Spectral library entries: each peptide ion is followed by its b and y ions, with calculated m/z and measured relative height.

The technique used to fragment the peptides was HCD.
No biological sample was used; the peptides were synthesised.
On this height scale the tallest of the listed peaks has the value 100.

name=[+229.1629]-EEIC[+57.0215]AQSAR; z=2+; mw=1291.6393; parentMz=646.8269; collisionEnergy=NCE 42
(175.119, 100) y1
(488.255, 68) b2
(601.339, 50) b3
(761.370, 45) b4
(359.213, 28) b1
(832.407, 23) b5
(934.441, 23) y8
(805.398, 21) y7
(692.314, 18) y6
(532.284, 13) y5
(333.188, 11) y3
(960.466, 10) b6
(246.156, 7) y2
END

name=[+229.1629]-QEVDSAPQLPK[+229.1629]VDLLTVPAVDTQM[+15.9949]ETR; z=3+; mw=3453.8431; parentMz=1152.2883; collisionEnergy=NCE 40
(701.367, 100) b4
(859.436, 91) b6
(487.271, 70) b2
(788.399, 64) b5
(358.229, 46) b1
(276.167, 36) y2
(933.522, 34) b13^2+
(1084.547, 33) b8
(586.340, 28) b3
(175.119, 22) y1
(1197.631, 19) b9
(1525.828, 15) b24^2+
(826.475, 13) b11^2+
(990.064, 11) b14^2+
(781.351, 9) y6
(405.209, 8) y3
(1046.606, 7) b15^2+
(1163.536, 6) y10
(1640.873, 6) b26^2+
(876.009, 5) b12^2+
(956.489, 5) b7
(1097.130, 5) b16^2+
(682.330, 1) y12^2+
(1129.617, 1) y18^2+
(1294.684, 1) b10
(1337.757, 1) b21^2+
(1363.652, 1) y12
END

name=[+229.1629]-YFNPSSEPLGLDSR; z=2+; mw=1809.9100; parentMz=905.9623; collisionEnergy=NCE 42
(262.151, 100) y2
(393.234, 38) b1
(175.119, 17) y1
(654.345, 16) b3
(540.302, 12) b2
(757.420, 12) y7
(1157.580, 4) y11
(377.178, 3) y3
(547.283, 3) y5
(838.430, 2) b5
(925.462, 2) b6
(1054.504, 2) b7
(751.398, 1) b4
(973.495, 1) y9
END

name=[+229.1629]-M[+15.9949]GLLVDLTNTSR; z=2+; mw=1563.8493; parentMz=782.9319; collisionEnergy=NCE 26
(691.373, 100) y6
(874.491, 59) b6
(1188.658, 21) y11
(806.400, 16) y7
(377.206, 15) b1
(547.311, 15) b3
(1018.553, 15) y9
(905.469, 14) y8
(175.119, 13) y1
(660.395, 12) b4
(759.464, 9) b5
(987.575, 6) b7
(1131.637, 6) y10
(434.227, 5) b2
(578.289, 5) y5
(1088.622, 5) b8
(1390.745, 5) b11
(262.151, 4) y2
(477.242, 4) y4
(363.199, 2) y3
END

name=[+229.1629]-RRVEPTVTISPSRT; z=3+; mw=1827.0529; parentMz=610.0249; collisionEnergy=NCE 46
(385.745, 100) b4^2+
(660.367, 76) y6
(547.283, 71) y5
(761.415, 53) y7
(460.251, 47) y4
(584.854, 39) b8^2+
(271.690, 38) b2^2+
(1058.584, 32) y10
(484.796, 31) b6^2+
(534.330, 25) b7^2+
(381.211, 24) y7^2+
(860.484, 24) y8
(321.224, 20) b3^2+
(120.066, 12) y1
(641.396, 12) b9^2+
(434.272, 11) b5^2+
(684.912, 9) b10^2+
(276.167, 8) y2
(961.531, 7) y9
(230.629, 5) y4^2+
(542.372, 5) b2
(193.639, 4) b1^2+
END

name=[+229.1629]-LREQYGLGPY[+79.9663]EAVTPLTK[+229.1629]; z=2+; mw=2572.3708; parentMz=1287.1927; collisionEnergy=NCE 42
(376.276, 100) y1
(687.460, 99) y4
(477.323, 70) y2
(788.508, 32) y5
(499.355, 22) b2
(343.254, 20) b1
(808.390, 19) b11^2+
(1089.625, 16) b7
(756.457, 15) b4
(976.541, 15) b6
(628.398, 13) b3
(843.908, 11) b12^2+
(919.520, 11) b5
(1146.647, 11) b8
(590.407, 10) y3
(958.613, 10) y7
END

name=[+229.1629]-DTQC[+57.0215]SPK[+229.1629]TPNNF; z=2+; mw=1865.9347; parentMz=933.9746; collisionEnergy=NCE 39
(345.197, 100) b1
(574.303, 41) b3
(821.366, 40) b5
(638.342, 38) b7^2+
(734.334, 37) b4
(446.245, 36) b2
(491.225, 17) y4
(688.866, 17) b8^2+
(1046.583, 14) y7
(280.129, 7) y2
(592.273, 6) y5
(394.172, 4) y3
(851.435, 4) b11^2+
(1275.677, 4) b7
(166.086, 3) y1
(918.419, 3) b6
(1133.615, 3) y8
(949.530, 2) y6
(1293.646, 2) y9
(737.392, 1) b9^2+
(1376.724, 1) b8
END

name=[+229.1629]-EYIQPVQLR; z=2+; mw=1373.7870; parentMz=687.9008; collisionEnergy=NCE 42
(359.213, 100) b1
(522.276, 97) b2
(175.119, 95) y1
(635.360, 62) b3
(763.419, 60) b4
(612.383, 28) y5
(288.203, 16) y2
(1016.589, 14) y8
(416.262, 10) y3
(853.525, 9) y7
(740.441, 8) y6
(959.540, 5) b6
(515.330, 3) y4
(860.472, 3) b5
(1200.683, 3) b8
(1087.599, 1) b7
END

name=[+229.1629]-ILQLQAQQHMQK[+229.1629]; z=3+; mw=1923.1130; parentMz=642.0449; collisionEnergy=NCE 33
(635.375, 100) y3
(376.276, 82) y1
(504.334, 76) y2
(386.720, 57) y4^2+
(584.397, 55) b3
(772.434, 49) y4
(645.380, 37) b9^2+
(825.540, 34) b5
(697.481, 30) b4
(896.577, 26) b6
(1152.694, 21) b8
(343.254, 17) b1
(456.338, 17) b2
(550.298, 17) y7^2+
(900.492, 16) y5
(1024.635, 16) b7
(774.930, 15) b11^2+
(791.440, 12) y11^2+
(710.900, 10) b10^2+
(1099.588, 9) y7
(514.779, 8) y6^2+
END